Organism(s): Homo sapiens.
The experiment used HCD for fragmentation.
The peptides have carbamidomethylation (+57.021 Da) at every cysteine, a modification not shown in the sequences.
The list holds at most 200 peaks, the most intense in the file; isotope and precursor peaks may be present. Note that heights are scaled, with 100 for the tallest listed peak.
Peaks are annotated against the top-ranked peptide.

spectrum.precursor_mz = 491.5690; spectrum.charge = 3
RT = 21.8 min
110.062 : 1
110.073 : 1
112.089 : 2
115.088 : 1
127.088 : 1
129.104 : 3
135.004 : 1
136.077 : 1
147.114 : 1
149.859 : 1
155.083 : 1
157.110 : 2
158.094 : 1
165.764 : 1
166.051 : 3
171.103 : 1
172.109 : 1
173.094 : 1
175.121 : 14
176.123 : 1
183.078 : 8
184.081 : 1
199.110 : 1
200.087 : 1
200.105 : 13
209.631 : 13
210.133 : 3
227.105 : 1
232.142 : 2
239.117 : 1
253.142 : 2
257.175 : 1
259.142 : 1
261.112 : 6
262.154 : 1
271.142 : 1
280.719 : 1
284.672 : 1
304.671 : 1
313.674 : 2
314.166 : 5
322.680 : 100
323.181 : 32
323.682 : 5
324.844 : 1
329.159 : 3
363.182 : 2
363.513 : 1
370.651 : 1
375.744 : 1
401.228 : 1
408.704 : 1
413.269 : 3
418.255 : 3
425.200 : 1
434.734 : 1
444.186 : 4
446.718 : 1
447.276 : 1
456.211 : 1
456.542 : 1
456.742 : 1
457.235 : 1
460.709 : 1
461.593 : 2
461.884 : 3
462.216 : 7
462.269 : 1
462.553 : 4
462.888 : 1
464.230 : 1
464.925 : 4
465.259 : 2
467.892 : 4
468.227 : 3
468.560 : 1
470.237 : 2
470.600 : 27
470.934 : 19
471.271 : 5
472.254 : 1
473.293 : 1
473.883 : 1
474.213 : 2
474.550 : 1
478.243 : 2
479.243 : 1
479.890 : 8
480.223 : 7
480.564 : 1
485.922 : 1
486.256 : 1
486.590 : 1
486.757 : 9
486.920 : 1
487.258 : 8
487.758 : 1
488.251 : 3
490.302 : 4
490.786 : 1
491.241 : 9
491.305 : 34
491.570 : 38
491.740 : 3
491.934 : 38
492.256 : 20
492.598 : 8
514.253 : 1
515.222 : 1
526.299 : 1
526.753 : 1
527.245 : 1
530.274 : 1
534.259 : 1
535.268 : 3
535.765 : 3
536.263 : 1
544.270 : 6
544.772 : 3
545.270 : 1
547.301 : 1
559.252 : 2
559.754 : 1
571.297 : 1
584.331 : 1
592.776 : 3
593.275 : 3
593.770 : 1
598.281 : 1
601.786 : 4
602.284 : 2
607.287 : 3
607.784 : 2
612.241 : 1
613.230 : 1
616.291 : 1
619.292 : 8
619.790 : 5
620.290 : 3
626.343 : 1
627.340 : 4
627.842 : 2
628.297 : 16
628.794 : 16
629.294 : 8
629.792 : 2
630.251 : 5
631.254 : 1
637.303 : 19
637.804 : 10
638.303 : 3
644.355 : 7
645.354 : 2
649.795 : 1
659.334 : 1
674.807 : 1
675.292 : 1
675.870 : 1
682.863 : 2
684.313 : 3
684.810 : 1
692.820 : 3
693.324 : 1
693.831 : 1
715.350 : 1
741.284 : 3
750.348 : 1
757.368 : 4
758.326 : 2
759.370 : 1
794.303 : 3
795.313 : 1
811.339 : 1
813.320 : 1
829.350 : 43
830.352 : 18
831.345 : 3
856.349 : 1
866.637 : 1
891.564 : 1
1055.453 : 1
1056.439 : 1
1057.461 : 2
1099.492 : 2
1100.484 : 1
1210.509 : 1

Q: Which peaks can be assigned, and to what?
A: 175.121 [y1], 418.255 [y3], 209.631 [y3^2], 547.301 [y4], 644.355 [y5], 322.680 [y5^2], 486.757 [y8^2], 544.270 [y9^2], 601.786 [y10^2], 637.303 [y11^2], 467.892 [y12^3], 200.105 [b2], 271.142 [b3], 829.350 [b8], 1055.453 [b10], 649.795 [b12^2], 157.110 [y1-H2O], 158.094 [y1-NH3], 401.228 [y3-NH3], 530.274 [y4-NH3], 626.343 [y5-H2O], 313.674 [y5-H2O^2], 314.166 [y5-NH3^2], 478.243 [y8-NH3^2], 535.268 [y9-H2O^2], 592.776 [y10-H2O^2], 593.275 [y10-NH3^2], 628.297 [y11-H2O^2], 628.794 [y11-NH3^2], 692.820 [y12-NH3^2], 183.078 [b2-NH3], 811.339 [b8-H2O], 172.109 [a2], 491.570 [precursor^3], 199.110 [internal-PE-CO], 227.105 [internal-PE], 329.159 [internal-DGR], 444.186 [internal-DDGR], 470.237 [internal-PESR], 112.089 [R-NH3 immonium], 176.123 [y1 isotope], 184.081 [b2-NH3 isotope], 210.133 [y3^2 isotope], 323.181 [y5^2 isotope], 323.682 [y5^2 2nd isotope], 468.227 [y12^3 isotope], 468.560 [y12^3 2nd isotope], 487.258 [y8^2 isotope], 487.758 [y8^2 2nd isotope], 535.765 [y9-H2O^2 isotope], 536.263 [y9-H2O^2 2nd isotope], 544.772 [y9^2 isotope], 545.270 [y9^2 2nd isotope], 602.284 [y10^2 isotope], 629.294 [y11-NH3^2 isotope], 629.792 [y11-NH3^2 2nd isotope], 637.804 [y11^2 isotope], 638.303 [y11^2 2nd isotope], 645.354 [y5 isotope], 693.324 [y12-NH3^2 isotope], 693.831 [y12-NH3^2 2nd isotope], 830.352 [b8 isotope]

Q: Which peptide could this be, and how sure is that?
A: AQADDGRDPESRR
Match confidence: 99%